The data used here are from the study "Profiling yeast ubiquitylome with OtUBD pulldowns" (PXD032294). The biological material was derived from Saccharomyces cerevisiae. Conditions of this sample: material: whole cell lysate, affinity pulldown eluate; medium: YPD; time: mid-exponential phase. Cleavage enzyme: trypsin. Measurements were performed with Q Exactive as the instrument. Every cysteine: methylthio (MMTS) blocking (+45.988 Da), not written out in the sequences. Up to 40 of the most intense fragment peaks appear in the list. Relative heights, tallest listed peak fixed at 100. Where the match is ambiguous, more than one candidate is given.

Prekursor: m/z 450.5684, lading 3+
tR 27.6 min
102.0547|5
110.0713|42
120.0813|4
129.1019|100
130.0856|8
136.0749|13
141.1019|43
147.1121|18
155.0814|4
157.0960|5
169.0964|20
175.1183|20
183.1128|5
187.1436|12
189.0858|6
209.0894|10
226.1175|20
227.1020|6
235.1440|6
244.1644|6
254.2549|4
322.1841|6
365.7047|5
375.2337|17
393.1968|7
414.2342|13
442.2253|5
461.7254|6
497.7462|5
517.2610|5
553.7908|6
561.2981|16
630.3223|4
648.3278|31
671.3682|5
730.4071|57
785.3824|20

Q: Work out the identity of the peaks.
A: y1 +R at 175.1183; y3 +LS at 375.2337; y5 +AD at 561.2981; y6 +S at 648.3278; y7 +H at 785.3824; y7++ at 393.1968; y8++ +H at 461.7254; y10++ +LA at 553.7908; y6-H2O at 630.3223; b2-H2O at 226.1175; b2-NH3 at 227.1020; int(LAH) at 322.1841; imm(H) at 110.0713

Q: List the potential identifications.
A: DKLAHHSADLSR
ID confidence: 98%